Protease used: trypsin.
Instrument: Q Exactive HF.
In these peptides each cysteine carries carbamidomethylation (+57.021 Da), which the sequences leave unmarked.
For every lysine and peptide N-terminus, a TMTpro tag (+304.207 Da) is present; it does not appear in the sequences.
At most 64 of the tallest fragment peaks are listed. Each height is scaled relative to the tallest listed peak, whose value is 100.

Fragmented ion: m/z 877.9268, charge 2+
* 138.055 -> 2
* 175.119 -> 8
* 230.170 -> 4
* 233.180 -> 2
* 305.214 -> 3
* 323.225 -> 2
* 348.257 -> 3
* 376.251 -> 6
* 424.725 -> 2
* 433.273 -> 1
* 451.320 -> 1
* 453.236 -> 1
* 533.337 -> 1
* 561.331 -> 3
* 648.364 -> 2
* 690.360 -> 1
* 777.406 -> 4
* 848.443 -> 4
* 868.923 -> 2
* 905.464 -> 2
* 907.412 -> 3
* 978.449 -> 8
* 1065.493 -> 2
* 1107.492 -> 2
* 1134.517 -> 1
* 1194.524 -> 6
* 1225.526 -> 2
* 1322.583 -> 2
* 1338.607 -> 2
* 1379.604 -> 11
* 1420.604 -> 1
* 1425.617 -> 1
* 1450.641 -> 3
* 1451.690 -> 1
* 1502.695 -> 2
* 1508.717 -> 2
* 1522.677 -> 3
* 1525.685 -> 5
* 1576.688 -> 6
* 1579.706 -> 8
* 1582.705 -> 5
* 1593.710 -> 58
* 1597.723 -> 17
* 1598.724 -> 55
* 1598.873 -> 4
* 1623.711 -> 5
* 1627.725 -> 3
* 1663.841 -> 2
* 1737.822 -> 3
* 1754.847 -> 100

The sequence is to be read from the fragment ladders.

At charge 2+, a precursor m/z of 877.9268 gives a neutral mass of 1753.839 Da.

Take water plus a proton (19.018) as the start and read the y series from the C-terminus:
y1 175.119: +156.101 = R
y 690.360: +515.241 = an unresolved gap
y 907.412: +217.052 = possibly C(+57.02) + G
y 978.449: +71.037 = A
y 1107.492: +129.043 = E
y 1194.524: +87.032 = S
y 1322.583: +128.059 = Q
y 1379.604: +57.021 = G
From the last y ion to the intact peptide (MH+): 375.24 = A with the terminal +304.21

Series: b; read from: N-terminus; start: a proton (1.007):
b1 376.251: +375.244 = A with the terminal +304.21
b2 433.273: +57.022 = G
b3 561.331: +128.058 = Q
b4 648.364: +87.033 = S
b5 777.406: +129.042 = E
b6 848.443: +71.037 = A
b7 905.464: +57.021 = G
b8 1065.493: +160.029 = C(+57.02)
b9 1225.526: +160.033 = C(+57.02)
b10 1338.607: +113.081 = L/I
b11 1451.690: +113.083 = L/I
Spacing between the final b ion and MH+ minus water: 285.15 = possibly E + R, or V + W

Joining the ladders at b 1451.690 and y 175.119: 129.04 = E

Answer: the peptide is AGQSEAGCCLLER, with calculated mass 1753.841 Da. These steps cannot tell L from I.

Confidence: very high
Fragment annotation: 1754.847 [precursor], 1379.604 [y12], 978.449 [y8], 175.119 [y1], 1194.524 [y10], 376.251 [b1], 777.406 [b5], 848.443 [b6], 561.331 [b3], 907.412 [y7], 305.214 [tag ion], 348.257 [a1], 1107.492 [y9], 1338.607 [b10], 1225.526 [b9], 905.464 [b7], 868.923 [precursor-H2O++], 1322.583 [y11], 648.364 [b4], 1065.493 [b8], 433.273 [b2], 1451.690 [b11], 690.360 [y5], 533.337 [a3]